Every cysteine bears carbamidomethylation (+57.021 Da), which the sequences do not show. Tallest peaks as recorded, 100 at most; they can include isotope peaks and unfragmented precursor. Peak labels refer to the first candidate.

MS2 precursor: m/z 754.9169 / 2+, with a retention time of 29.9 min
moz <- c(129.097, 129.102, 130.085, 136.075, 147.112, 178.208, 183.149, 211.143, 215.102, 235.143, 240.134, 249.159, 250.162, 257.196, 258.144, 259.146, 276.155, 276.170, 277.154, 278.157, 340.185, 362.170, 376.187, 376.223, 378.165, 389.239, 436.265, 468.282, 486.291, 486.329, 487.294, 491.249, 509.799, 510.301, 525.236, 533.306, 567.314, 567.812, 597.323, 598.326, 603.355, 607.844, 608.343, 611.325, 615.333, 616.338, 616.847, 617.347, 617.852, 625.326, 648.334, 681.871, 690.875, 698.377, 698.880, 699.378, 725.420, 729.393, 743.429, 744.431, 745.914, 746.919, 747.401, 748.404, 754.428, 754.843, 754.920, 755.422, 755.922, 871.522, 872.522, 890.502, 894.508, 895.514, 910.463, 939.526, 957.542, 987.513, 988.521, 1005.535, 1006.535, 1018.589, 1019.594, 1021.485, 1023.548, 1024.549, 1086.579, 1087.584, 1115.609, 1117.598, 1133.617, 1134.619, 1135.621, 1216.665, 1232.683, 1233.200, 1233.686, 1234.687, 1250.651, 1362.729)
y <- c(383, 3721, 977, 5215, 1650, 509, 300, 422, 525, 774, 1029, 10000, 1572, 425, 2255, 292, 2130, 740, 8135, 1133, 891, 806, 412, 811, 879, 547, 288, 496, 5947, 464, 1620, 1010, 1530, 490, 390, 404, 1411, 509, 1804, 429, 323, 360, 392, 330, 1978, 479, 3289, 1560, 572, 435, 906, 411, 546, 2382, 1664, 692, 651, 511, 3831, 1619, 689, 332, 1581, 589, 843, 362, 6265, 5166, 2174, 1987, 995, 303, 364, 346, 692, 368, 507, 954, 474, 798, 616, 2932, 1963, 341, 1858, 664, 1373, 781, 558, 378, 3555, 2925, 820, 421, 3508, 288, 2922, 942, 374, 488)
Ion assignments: y1 +K = 147.112, y2 +E = 276.155, y3 +L = 389.239, y4 +P = 486.291, y5 +E = 615.333, y6 +K = 743.429, y7 +K = 871.522, y7^2 = 436.265, y8 +F = 1018.589, y8^2 = 509.799, y9 +D = 1133.617, y9^2 = 567.314, y10 +V = 1232.683, y10^2 = 616.847, y11^2 +Y = 698.377, b2 +LY = 277.154, b3 +V = 376.223, b4 +D = 491.249, b7 +FKK = 894.508, b8 +E = 1023.548, b11 +PLE = 1362.729, b11^2 = 681.871, y1-H2O = 129.102, y1-NH3 = 130.085, y2-H2O = 258.144, y4-H2O = 468.282, y5-H2O = 597.323, y6-H2O = 725.420, y9-H2O = 1115.609, y10-H2O^2 = 607.844, b8-H2O = 1005.535, b10-NH3 = 1216.665, b10-H2O^2 = 608.343, a2 = 249.159, precursor-H2O^2 = 745.914, precursor^2 = 754.920, int PL-CO = 183.149, int PL = 211.143, int VD = 215.102, int KK = 257.196, int FK = 276.170, int EPL = 340.185, int VDF = 362.170, int YVD = 378.165, int YVDF = 525.236, int FKKE = 533.306, imm. Y = 136.075, a2+i = 250.162, y2-H2O+i = 259.146, b2+i = 278.157, y4+i = 487.294, y8^2+i = 510.301, y9^2+i = 567.812, y5-H2O+i = 598.326, y5+i = 616.338, y10^2+i = 617.347, y10^2+2i = 617.852, y11^2+i = 698.880, y11^2+2i = 699.378, y6+i = 744.431, precursor^2+i = 755.422, precursor^2+2i = 755.922, y7+i = 872.522, b7+i = 895.514, b8-H2O+i = 1006.535, y8+i = 1019.594, b8+i = 1024.549, y9+i = 1134.619, y9+2i = 1135.621, y10+i = 1233.686, y10+2i = 1234.687
Rank 1: LYVDFKKEPLEK
Estimated probability: 99%
Chemical formula: C72H113N15O20
Monoisotopic mass: 1507.8286 Da
Mass error: -6.2 ppm
Bonds covered: 11 of 11
Protein: Hypothetical lipoprotein (Fjoh_0663, A5FM71)
Organism: Flavobacterium johnsoniae

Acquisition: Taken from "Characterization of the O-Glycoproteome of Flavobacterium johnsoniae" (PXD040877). Taxon: Flavobacterium johnsoniae UW101. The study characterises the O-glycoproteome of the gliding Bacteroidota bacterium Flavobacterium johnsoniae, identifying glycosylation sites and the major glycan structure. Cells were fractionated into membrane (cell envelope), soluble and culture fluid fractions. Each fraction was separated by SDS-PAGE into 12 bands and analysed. Experimental condition: strain: UW101; extract: SDS-PAGE gel bands, trypsin digest. The peptides come from proteins digested with trypsin. The instrument was Orbitrap Fusion Lumos.